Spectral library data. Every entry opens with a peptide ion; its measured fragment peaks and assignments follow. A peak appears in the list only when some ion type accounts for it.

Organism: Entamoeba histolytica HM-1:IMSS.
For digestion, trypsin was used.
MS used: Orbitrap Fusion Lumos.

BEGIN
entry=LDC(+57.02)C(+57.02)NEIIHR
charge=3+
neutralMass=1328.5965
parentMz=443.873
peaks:
[175.119,100%] y1
[201.124,55%] a2
[229.117,26%] b2
[312.178,48%] y2
[425.262,73%] y3
[538.346,39%] y4
[667.389,20%] y5
[781.433,32%] y6
[941.458,25%] y7
END
Reliability: confident

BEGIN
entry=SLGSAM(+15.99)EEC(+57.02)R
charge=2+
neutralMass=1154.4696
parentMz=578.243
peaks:
[173.128,100%] a2
[175.119,7%] y1
[201.124,21%] b2
[258.145,8%] b3
[335.149,7%] y2
[370.640,4%] y5^2+
[464.193,8%] y3
[469.179,7%] y8-H2O^2+
[575.227,4%] y4-H2O
[593.236,12%] y4
[676.269,5%] y5-CH4SO
[740.270,15%] y5
[747.310,6%] y6-CH4SO
[811.307,14%] y6
[834.341,8%] y7-CH4SO
[891.359,47%] y8-CH4SO
[898.339,7%] y7
[937.355,4%] y8-H2O
[955.361,37%] y8
END
Reliability: confident

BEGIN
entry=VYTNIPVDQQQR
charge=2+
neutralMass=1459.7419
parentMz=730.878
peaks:
[175.119,3%] y1
[198.087,1%] internal TN-H2O
[200.139,3%] internal NI-CO
[216.098,15%] internal TN
[228.134,2%] internal NI
[235.144,15%] a2
[263.139,12%] b2
[265.118,2%] internal YT
[329.182,5%] internal TNI
[346.176,3%] b3-H2O
[361.150,3%] internal YTN-H2O
[364.187,4%] b3
[379.161,4%] internal YTN
[431.235,1%] y3
[435.725,5%] y7^2+
[460.219,6%] b4-H2O
[478.230,5%] b4
[492.242,2%] internal YTNI
[559.295,11%] y4
[563.319,3%] a5
[574.286,1%] b5-NH3
[591.313,5%] b5
[674.320,4%] y5
[773.389,3%] y6
[853.417,5%] y7-NH3
[870.441,100%] y7
[983.524,5%] y8
[1097.569,6%] y9
[1198.617,8%] y10
END
Reliability: confident

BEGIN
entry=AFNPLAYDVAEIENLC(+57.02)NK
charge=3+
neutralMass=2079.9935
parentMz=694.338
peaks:
[183.149,36%] internal PL-CO
[191.118,92%] a2
[201.087,28%] internal AE
[211.144,27%] internal PL
[215.139,19%] internal EI-CO
[219.113,50%] b2
[243.133,15%] internal EI
[244.093,12%] internal EN
[261.156,35%] y2
[262.118,18%] internal FN
[279.098,17%] internal YD
[282.181,29%] internal PLA
[325.187,15%] internal NPL
[333.156,26%] b3
[350.134,15%] internal AYD
[357.177,16%] internal IEN
[396.224,15%] internal NPLA
[404.159,12%] y3-NH3
[421.186,66%] y3
[534.270,31%] y4
[560.271,49%] internal PLAYD
[597.302,16%] b6-NH3
[614.329,24%] b6
[648.313,58%] y5
[759.344,19%] y6-H2O
[760.335,15%] y6-NH3
[777.353,100%] y6
[890.439,61%] y7
[892.422,28%] b8
[991.488,13%] b9
[1001.471,13%] y8-H2O
[1019.481,49%] y8
[1090.518,46%] y9
[1467.677,12%] y12
[1538.713,12%] y13
END
Reliability: confident